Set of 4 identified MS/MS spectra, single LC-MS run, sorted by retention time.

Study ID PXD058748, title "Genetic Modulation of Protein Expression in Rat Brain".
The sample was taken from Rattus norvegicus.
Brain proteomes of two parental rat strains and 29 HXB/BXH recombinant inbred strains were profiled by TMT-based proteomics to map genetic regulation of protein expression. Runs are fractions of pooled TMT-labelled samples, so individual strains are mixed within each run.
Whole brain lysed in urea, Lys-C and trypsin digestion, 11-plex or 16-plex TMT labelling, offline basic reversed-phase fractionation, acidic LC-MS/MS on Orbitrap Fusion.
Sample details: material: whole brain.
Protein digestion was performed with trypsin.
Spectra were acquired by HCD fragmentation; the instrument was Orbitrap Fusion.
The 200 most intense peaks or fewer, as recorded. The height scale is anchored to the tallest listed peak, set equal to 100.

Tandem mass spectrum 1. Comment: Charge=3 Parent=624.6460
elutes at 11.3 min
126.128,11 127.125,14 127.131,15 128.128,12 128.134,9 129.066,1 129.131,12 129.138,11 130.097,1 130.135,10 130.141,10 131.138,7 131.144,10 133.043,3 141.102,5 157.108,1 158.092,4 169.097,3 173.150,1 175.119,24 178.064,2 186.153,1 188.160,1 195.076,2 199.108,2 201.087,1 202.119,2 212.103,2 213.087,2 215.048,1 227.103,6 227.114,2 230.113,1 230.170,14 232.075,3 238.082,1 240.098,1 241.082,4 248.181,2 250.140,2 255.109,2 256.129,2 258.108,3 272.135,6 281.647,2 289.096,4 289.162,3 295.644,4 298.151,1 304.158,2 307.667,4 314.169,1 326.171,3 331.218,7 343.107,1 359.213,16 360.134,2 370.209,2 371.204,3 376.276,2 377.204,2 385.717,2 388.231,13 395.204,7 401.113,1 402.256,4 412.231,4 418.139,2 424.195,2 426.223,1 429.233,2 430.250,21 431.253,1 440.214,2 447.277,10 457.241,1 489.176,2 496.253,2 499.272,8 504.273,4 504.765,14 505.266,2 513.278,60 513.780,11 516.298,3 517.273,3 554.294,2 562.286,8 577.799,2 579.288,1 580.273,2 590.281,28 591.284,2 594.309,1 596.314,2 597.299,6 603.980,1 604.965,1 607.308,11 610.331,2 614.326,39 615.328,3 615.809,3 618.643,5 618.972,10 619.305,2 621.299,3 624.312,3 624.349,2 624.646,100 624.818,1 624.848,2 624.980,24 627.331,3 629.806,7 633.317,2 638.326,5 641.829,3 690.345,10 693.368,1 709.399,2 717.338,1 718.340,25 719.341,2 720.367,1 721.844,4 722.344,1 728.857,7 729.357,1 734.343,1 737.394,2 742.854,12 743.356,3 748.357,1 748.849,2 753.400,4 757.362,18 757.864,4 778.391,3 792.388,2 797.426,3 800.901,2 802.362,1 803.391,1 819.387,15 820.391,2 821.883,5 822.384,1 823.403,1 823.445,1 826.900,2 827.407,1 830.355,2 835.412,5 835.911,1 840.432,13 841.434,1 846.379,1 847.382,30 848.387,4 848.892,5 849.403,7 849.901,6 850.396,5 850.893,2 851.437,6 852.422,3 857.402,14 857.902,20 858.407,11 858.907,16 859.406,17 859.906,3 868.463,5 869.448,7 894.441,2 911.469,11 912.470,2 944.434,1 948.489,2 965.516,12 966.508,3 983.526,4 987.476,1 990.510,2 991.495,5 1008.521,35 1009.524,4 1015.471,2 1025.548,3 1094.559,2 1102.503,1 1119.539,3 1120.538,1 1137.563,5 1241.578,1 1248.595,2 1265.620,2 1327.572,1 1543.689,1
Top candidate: [TMT6plex]-EAC[Carbamidomethyl]QEPASRPEVNR
Confidence: near certain, 99%
Also possible: none
Modifications: a TMT 6/10/11-plex tag on the N-terminus and carbamidomethylation on C3; Monoisotopic mass: 1870.9158 Da; Error: +0.2 ppm; Intensity explained: 74%; Bond coverage: 13 of 13; Protein match: Proline-rich transmembrane protein 2 (Prrt2, D3ZFB6); Taxon: Rattus norvegicus; Observed mass: 1870.916 Da
Fragment assignments: reporter (126.128); reporter (127.125); reporter (127.131); reporter (128.128); reporter (128.134); reporter (129.131); reporter (129.138); reporter (130.135); reporter (130.141); reporter (131.138); reporter (131.144); imm. C(cam) (133.043); int PA-CO (141.102); y1-H2O (157.108); y1-NH3 (158.092); int PA (169.097); y1 (175.119); int EP-CO (199.108); int EP (227.103); int QE-CO (230.113); intact tag (230.170); int AC[Carbamidomethyl] (232.075); int QE-H2O (240.098); int PAS (256.129); int QE (258.108); y2-NH3 (272.135); int C[Carbamidomethyl]Q (289.096); y2 (289.162); y5 2+ (307.667); int PEV (326.171); a1 (331.218); b1 (359.213); int AC[Carbamidomethyl]Q (360.134); y3-NH3 (371.204); y6-NH3 2+ (377.204); y6 2+ (385.717); y3 (388.231); a2 (402.256); int PASR (412.231); int C[Carbamidomethyl]QE (418.139); y7 2+ (429.233); b2 (430.250); b2 iso1 (431.253); int PEVN (440.214); int AC[Carbamidomethyl]QE (489.176); y9-H2O 2+ (504.273); y9-NH3 2+ (504.765); y9-NH3 2+ iso1 (505.266); y9 2+ (513.278); y9 2+ iso1 (513.780); y4 (517.273); a3 (562.286); y10 2+ (577.799); b3 (590.281); b3 iso1 (591.284); y5-H2O (596.314); y5-NH3 (597.299); y5 (614.326); y5 iso1 (615.328); parent-H2O 3+ (618.643); parent-NH3 3+ (618.972); parent-NH3 3+ iso1 (619.305); b9-NH3 2+ (621.299); parent 3+ (624.646); parent 3+ iso1 (624.980); b9 2+ (629.806); y11-NH3 2+ (633.317); int PASRPE (638.326); y11 2+ (641.829); a4 (690.345); b4 (718.340); b4 iso1 (719.341); y12 2+ (721.844); y12 2+ iso1 (722.344); b11-NH3 2+ (734.343); b11 2+ (742.854); b11 2+ iso1 (743.356); y13-H2O 2+ (748.357); y13-NH3 2+ (748.849); y6-NH3 (753.400); y13 2+ (757.362); y13 2+ iso1 (757.864); b12 2+ (792.388); a5 (819.387); a5 iso1 (820.391); b5-NH3 (830.355); y7-NH3 (840.432); y7-NH3 iso1 (841.434); b5 (847.382); b5 iso1 (848.387); b13 2+ (849.403); b13 2+ iso1 (849.901); b13 2+ iso2 (850.396); b13 2+ iso3 (850.893); y8-NH3 (911.469); y8-NH3 iso1 (912.470); b6 (944.434); a7 (987.476); y9-NH3 (1008.521); y9-NH3 iso1 (1009.524); b7 (1015.471); y9 (1025.548); b8 (1102.503); y10-NH3 (1137.563); b9-NH3 (1241.578); y11-NH3 (1265.620)

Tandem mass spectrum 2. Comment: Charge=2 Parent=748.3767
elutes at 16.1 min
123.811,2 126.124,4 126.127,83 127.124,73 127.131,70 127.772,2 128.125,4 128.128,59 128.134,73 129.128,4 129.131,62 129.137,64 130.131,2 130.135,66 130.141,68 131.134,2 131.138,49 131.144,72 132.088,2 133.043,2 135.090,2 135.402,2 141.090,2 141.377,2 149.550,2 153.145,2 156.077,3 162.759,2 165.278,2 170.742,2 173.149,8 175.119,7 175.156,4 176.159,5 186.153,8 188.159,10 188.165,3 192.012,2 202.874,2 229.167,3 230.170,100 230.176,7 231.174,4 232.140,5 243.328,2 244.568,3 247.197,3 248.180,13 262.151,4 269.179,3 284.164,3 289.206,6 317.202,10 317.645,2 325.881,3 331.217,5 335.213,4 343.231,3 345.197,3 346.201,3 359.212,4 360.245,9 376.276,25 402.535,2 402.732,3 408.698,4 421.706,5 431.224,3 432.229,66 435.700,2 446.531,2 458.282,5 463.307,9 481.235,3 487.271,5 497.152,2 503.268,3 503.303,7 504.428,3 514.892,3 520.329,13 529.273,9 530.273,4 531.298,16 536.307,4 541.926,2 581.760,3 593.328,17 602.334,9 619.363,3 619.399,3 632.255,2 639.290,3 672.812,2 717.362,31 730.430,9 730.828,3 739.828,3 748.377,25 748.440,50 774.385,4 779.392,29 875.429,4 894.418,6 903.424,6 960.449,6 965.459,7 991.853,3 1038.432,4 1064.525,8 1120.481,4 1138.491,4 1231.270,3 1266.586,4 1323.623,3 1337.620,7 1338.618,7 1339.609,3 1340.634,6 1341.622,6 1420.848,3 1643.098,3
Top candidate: [TMT6plex]-SDVADGEGC[Carbamidomethyl]K[TMT6plex]
Confidence: near certain, 99%
Also possible: none
Modifications: a TMT 6/10/11-plex tag on the N-terminus, carbamidomethylation on C9 and a TMT 6/10/11-plex tag on K10; Monoisotopic mass: 1494.7390 Da; Error: -0.1 ppm; Intensity explained: 76%; Bond coverage: 9 of 9; Observed mass: 1494.739 Da
Fragment assignments: reporter (126.124); reporter (126.127); reporter (127.124); reporter (127.131); reporter (128.125); reporter (128.128); reporter (128.134); reporter (129.128); reporter (129.131); reporter (129.137); reporter (130.131); reporter (130.135); reporter (130.141); reporter (131.134); reporter (131.138); reporter (131.144); imm. C(cam) (133.043); intact tag (230.170); intact tag iso1 (231.174); a1 (289.206); b1 (317.202); y1 (376.276); b2 (432.229); a3 (503.303); b3 (531.298); y2 (536.307); y9-NH3 2+ (581.760); y3 (593.328); b4 (602.334); b5 (717.362); parent 2+ (748.377); b6 (774.385); y5 (779.392); a7 (875.429); y6 (894.418); b7 (903.424); b8 (960.449); y7 (965.459); y8 (1064.525); b9 (1120.481)

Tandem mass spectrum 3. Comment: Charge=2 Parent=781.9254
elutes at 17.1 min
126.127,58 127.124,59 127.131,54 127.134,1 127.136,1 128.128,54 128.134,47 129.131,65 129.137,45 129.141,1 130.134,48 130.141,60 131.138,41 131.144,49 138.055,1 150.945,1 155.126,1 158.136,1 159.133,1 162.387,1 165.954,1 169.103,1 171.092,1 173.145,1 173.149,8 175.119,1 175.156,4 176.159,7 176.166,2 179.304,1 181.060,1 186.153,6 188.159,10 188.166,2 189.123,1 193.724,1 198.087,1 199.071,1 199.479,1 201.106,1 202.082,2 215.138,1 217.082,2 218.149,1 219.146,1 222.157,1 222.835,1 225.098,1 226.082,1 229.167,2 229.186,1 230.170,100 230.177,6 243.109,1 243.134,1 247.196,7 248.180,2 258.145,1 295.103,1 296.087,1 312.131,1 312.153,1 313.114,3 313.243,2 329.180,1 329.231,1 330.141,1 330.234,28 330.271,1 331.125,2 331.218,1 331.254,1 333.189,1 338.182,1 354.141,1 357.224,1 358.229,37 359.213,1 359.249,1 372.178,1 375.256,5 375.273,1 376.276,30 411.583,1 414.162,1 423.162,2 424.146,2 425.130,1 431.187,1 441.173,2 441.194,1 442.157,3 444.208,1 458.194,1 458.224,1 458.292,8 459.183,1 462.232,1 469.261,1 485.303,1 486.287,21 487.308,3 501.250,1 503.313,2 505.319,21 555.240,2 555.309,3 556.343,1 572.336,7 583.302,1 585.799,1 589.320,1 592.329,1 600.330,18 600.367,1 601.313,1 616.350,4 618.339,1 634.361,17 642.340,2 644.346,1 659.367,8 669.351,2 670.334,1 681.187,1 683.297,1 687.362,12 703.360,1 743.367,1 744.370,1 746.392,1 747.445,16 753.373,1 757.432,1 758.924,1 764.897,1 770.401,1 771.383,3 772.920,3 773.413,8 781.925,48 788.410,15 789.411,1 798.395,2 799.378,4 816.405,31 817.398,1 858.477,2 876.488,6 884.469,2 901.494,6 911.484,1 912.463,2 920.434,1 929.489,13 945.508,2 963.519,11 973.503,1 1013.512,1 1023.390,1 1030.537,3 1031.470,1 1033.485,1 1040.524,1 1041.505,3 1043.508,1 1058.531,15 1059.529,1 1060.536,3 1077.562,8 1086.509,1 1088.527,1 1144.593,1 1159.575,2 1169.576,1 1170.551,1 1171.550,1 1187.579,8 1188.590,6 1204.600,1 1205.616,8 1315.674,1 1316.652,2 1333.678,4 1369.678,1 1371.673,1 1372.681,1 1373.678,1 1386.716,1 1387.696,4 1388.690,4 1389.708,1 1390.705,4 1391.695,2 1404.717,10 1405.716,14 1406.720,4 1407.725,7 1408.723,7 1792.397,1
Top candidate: [TMT6plex]-QQNSELEEK[TMT6plex]
Confidence: near certain, 99%
Also possible: none
Modifications: a TMT 6/10/11-plex tag on the N-terminus and a TMT 6/10/11-plex tag on K9; Monoisotopic mass: 1561.8353 Da; Error: +0.6 ppm; Intensity explained: 84%; Bond coverage: 8 of 8; Protein match: Golgin subfamily A member 2 (Golga2, Q62839); Taxon: Rattus norvegicus; Observed mass: 1561.836 Da
Fragment assignments: reporter (126.127); reporter (127.124); reporter (127.131); reporter (127.134); reporter (127.136); reporter (128.128); reporter (128.134); reporter (129.131); reporter (129.137); reporter (129.141); reporter (130.134); reporter (130.141); reporter (131.138); reporter (131.144); int SE-H2O (199.071); int NS (202.082); int EL-CO (215.138); int SE (217.082); intact tag (230.170); int QN (243.109); int EL (243.134); int QNS-H2O (312.131); int NSE-H2O (313.114); int QNS (330.141); a1 (330.234); int NSE (331.125); b1 (358.229); y1-NH3 (359.249); int ELE (372.178); y1 (376.276); int NSEL (444.208); a2 (458.292); int QNSE (459.183); b2-NH3 (469.261); b2 (486.287); y2-H2O (487.308); y2 (505.319); a3 (572.336); b3-NH3 (583.302); b3 (600.330); y3-H2O (616.350); y3 (634.361); a4 (659.367); b4-H2O (669.351); b4-NH3 (670.334); b4 (687.362); y4 (747.445); parent-H2O 2+ (772.920); parent-NH3 2+ (773.413); parent 2+ (781.925); a5 (788.410); a5 iso1 (789.411); b5-H2O (798.395); b5-NH3 (799.378); b5 (816.405); y5-H2O (858.477); y5 (876.488); a6 (901.494); b6-H2O (911.484); b6-NH3 (912.463); b6 (929.489); y6-H2O (945.508); y6 (963.519); a7 (1030.537); b7-H2O (1040.524); b7-NH3 (1041.505); b7 (1058.531); b7 iso1 (1059.529); y7-NH3 (1060.536); y7 (1077.562); a8 (1159.575); b8-NH3 (1170.551); b8-NH3 iso1 (1171.550); b8 (1187.579); b8 iso1 (1188.590); y8 (1205.616)

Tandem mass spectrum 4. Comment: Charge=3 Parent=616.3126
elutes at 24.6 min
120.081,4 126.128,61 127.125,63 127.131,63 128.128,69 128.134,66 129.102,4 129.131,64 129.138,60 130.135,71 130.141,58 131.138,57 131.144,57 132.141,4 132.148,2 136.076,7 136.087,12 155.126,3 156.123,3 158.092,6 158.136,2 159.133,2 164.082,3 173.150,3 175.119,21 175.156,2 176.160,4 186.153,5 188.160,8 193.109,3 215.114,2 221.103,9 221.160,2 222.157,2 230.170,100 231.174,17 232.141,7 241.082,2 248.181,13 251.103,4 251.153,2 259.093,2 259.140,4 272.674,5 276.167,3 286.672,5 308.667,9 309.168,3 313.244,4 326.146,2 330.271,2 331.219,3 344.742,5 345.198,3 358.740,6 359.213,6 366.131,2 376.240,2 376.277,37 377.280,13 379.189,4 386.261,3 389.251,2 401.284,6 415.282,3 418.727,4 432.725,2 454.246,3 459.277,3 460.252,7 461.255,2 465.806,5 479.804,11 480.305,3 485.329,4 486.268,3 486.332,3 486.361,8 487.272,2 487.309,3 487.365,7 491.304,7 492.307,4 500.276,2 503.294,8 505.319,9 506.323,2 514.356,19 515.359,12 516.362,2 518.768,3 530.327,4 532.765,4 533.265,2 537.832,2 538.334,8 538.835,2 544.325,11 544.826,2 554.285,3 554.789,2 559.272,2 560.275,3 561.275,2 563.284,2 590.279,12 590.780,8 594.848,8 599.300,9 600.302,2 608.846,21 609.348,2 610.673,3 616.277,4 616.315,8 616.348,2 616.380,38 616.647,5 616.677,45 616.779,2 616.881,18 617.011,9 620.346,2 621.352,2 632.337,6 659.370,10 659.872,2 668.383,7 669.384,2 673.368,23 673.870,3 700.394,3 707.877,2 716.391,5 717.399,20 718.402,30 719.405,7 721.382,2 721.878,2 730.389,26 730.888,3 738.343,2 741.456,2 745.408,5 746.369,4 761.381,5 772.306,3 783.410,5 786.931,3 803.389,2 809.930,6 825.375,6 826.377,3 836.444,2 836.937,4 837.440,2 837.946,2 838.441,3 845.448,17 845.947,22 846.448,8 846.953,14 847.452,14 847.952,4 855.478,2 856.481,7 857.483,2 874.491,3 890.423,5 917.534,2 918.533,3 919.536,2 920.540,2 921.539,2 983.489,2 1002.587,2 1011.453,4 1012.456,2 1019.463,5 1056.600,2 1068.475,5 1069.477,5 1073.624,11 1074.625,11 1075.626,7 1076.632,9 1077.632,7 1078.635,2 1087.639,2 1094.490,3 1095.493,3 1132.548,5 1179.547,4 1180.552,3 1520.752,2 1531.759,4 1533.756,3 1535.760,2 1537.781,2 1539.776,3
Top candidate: [TMT6plex]-DRDFTAEDYEK[TMT6plex]
Confidence: very likely, 90%
Also possible: none
Modifications: a TMT 6/10/11-plex tag on the N-terminus and a TMT 6/10/11-plex tag on K11; Monoisotopic mass: 1845.9151 Da; Error: +0.5 ppm; Intensity explained: 52%; Bond coverage: 8 of 10; Protein match: Inositol hexakisphosphate and diphosphoinositol-pentakisphosphate kinase (Ppip5k2, A0ABK0LQY2); Taxon: Rattus norvegicus; Observed mass: 1845.916 Da
Fragment assignments: imm. F (120.081); reporter (126.128); reporter (127.125); reporter (127.131); reporter (128.128); reporter (128.134); reporter (129.131); reporter (129.138); reporter (130.135); reporter (130.141); reporter (131.138); reporter (131.144); reporter iso1 (132.141); reporter iso1 (132.148); imm. Y (136.076); intact tag (230.170); intact tag iso1 (231.174); b2 2+ (251.153); b3 2+ (308.667); b3 2+ iso1 (309.168); b1 (345.198); y1 (376.277); y1 iso1 (377.280); b5 2+ (432.725); y2-H2O (487.309); y2 (505.319); y2 iso1 (506.323); b7 2+ (532.765); b7 2+ iso1 (533.265); b8 2+ (590.279); b8 2+ iso1 (590.780); b3-NH3 (599.300); b3-NH3 iso1 (600.302); parent 3+ (616.315); parent 3+ iso1 (616.647); y3 (668.383); y3 iso1 (669.384); b4-NH3 (746.369); y4 (783.410); y6 (983.489); b8 (1179.547); b8 iso1 (1180.552)
Probably mixed in: [TMT6plex]-EK[TMT6plex]LEEEENLTR, 3+, precursor 616.68. Ions: y1 (175.119); y2 (276.167); y3 (389.251); y4 (503.294); y5 (632.337); y6 (761.381); y7 (890.423); y8 (1019.463); b5 (1087.639); y9 (1132.548)